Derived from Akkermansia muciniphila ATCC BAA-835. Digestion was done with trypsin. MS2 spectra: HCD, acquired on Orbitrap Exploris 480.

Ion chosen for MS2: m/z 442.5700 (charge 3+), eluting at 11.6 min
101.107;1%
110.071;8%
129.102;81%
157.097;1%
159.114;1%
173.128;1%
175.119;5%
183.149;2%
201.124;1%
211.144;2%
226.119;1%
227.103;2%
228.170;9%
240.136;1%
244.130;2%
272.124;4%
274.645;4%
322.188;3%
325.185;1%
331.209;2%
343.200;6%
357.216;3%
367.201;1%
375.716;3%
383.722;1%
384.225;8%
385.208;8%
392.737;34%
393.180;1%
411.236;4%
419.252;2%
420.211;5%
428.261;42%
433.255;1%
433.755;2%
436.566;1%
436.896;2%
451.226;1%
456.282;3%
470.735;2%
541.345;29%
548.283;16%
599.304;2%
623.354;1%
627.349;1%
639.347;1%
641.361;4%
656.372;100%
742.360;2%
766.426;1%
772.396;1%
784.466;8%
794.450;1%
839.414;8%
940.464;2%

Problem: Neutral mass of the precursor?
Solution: 1324.688 Da = 3 × (m/z − 1.00728).

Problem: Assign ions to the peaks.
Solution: 101.11 a1, 110.07 imm. H, 175.12 y1, 226.12 y3^2, 274.65 y4^2, 322.19 y2, 420.21 y7^2, 436.57 precursor-18^3, 436.90 precursor-17^3, 451.23 y3, 470.74 y8^2, 548.28 y4, 599.30 y11^2, 623.35 b7-18, 641.36 b7, 742.36 y6, 839.41 y7, 940.46 y8

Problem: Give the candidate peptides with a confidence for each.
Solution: KGSITPGHPEFR (confidence 0.99)